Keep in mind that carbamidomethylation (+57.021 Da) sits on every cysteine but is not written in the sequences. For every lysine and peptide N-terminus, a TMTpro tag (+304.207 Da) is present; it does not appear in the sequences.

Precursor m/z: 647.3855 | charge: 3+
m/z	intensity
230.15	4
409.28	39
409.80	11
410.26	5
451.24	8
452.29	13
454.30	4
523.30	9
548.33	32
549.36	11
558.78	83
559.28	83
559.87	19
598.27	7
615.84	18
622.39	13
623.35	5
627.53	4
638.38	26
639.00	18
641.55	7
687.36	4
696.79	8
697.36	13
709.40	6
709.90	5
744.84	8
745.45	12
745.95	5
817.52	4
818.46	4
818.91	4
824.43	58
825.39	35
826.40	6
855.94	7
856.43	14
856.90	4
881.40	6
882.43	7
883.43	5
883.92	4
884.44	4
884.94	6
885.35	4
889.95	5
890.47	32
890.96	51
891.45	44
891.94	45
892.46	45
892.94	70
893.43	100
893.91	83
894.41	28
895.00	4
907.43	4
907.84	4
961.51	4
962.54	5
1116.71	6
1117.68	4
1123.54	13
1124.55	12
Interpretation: FAVSDGLELRPK
Probability correct: 0.99
Molecular formula: C76[13C]14H148N18[15N]4O24 | Explained intensity: 30% | Organism: Homo sapiens | Observed mass: 1939.135 Da | Order not fixed by the main ion series: S4-D5, L7-E8, L9-R10
Peak labels: 451.24 = y1 +K | 548.33 = y2 +P | 817.52 = y4 +LR | 409.28 = y4++ | 1116.71 = y7 +GLE | 559.28 = y7++ | 744.84 = y11++ | 452.29 = b1 +F | 523.30 = b2 +A | 622.39 = b3 +V | 824.43 = b5 +SD | 881.40 = b6 +G | 1123.54 = b8 +LE | 697.36 = b10++ +LR | 549.36 = y2 M+1 | 623.35 = b3 M+1 | 825.39 = b5 M+1 | 1117.68 = y7 M+1

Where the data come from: The sample originates from Homo sapiens. Sample conditions: strain: Ramos; material: cells; extract: streptavidin enrichment of probe-labelled proteins (protein-directed ABPP); method: TMT multiplex, MS3, Orbitrap; multiplexed conditions: DMSO or competitors FWG-1A, FWG-1B, FWG-2A, FWG-2B (50 µM, 3 h) followed by alkyne probes FWG-3A, FWG-3B, FWG-4A, FWG-4B (10 µM, 1 h); fraction: 09. The digestion used trypsin. Spectra were acquired by CID fragmentation. MS2 resolution: low (0.5 m/z tolerance).